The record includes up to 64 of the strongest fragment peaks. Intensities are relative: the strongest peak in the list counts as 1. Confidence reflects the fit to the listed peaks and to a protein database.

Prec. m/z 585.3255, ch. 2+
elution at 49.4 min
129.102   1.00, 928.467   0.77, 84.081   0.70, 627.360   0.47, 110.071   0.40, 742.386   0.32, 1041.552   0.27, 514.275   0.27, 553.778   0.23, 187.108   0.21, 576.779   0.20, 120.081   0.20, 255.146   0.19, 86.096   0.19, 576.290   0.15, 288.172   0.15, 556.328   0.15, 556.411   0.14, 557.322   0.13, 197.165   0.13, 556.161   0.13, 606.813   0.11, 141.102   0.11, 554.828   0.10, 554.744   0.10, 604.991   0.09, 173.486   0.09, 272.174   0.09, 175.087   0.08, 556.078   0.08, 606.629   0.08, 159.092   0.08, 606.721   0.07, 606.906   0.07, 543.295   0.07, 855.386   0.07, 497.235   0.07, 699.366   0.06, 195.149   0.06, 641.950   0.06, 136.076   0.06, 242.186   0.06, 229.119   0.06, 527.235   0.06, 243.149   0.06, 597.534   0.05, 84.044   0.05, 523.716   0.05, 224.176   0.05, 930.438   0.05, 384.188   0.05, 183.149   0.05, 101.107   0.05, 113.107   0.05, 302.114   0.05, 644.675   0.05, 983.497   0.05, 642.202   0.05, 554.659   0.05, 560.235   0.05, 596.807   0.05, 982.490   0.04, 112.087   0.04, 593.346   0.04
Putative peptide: KLWDIGGQPR 50% / KIWDIGGQPR 50%
Precursor neutral mass: 1168.636 Da
Peak assignments (top candidate): 928.467 [y8]; 84.081 [imm. K-NH3]; 627.360 [y6]; 742.386 [y7]; 1041.552 [y9]; 514.275 [y5]; 255.146 [y2-NH3]; 86.096 [imm. L/I]; 272.174 [y2]; 159.092 [imm. W]; 543.295 [b4]; 242.186 [b2]; 84.044 [imm. Q-NH3]; 224.176 [b2-H2O]; 101.107 [a1]; 112.087 [imm. R-NH3]

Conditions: Species sampled: Homo sapiens. Undigested sample; no protease applied. MS2 spectra: HCD, acquired on Orbitrap Fusion.